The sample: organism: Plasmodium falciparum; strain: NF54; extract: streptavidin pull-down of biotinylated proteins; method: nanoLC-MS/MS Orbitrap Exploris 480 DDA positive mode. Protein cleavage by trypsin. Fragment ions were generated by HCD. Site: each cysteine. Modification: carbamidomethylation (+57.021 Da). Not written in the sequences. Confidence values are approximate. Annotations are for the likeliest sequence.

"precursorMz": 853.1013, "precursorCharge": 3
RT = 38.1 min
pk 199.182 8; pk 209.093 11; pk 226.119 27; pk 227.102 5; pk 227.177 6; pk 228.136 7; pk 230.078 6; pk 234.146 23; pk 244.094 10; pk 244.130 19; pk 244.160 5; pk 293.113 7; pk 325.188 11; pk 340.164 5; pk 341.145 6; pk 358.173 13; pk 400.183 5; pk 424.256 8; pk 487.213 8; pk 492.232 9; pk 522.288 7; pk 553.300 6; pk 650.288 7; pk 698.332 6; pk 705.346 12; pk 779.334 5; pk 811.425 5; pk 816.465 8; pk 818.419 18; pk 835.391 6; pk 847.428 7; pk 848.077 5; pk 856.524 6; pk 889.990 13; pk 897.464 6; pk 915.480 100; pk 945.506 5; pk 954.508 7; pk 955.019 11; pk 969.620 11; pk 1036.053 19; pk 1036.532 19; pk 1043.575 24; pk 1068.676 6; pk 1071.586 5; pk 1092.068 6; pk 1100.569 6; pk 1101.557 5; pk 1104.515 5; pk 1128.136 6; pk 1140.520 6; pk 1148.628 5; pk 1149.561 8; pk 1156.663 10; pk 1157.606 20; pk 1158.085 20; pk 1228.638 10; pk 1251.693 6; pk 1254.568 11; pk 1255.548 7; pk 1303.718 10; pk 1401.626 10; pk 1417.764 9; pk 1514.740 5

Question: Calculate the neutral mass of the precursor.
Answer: That works out to 2556.282 Da: (m/z − 1.00728) × 3.

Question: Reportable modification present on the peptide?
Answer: No modifications to list.

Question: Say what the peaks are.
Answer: [(234.146, "y2 +SK"), (492.232, "y4 +EE"), (705.346, "y6 +NV"), (818.419, "y7 +I"), (915.480, "y8 +P"), (1043.575, "y9 +K"), (522.288, "y9++"), (1156.663, "y10 +L"), (1303.718, "y11 +F"), (1417.764, "y12 +N"), (816.465, "y14++ +TL"), (889.990, "y15++ +F"), (954.508, "y16++ +E"), (1036.053, "y17++ +Y"), (1100.569, "y18++ +E"), (1157.606, "y19++ +N"), (244.130, "b2 +DK"), (358.173, "b3 +N"), (487.213, "b4 +E"), (650.288, "b5 +Y"), (779.334, "b6 +E"), (1140.520, "b9 +FTL"), (1254.568, "b10 +N"), (1401.626, "b11 +F"), (1514.740, "b12 +L"), (897.464, "y8-H2O"), (945.506, "y16-H2O++"), (1092.068, "y18-NH3++"), (226.119, "b2-H2O"), (227.102, "b2-NH3"), (340.164, "b3-H2O"), (341.145, "b3-NH3"), (847.428, "precursor-NH3+++"), (228.136, "internal LN"), (244.094, "internal NE"), (293.113, "internal EY"), (325.188, "internal PIN"), (424.256, "internal PINV"), (553.300, "internal PINVE")]

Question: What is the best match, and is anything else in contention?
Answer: DKNEYEFTLNFLKPINVEESK (confidence 99%)

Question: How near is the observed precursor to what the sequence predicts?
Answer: The calculated value is m/z 853.0989, and the resulting error is +2.8 ppm.

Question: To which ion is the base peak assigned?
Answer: The peak at m/z 915.480 is assigned to y8, which represents the last 8 residues (PINVEESK), charge 1+.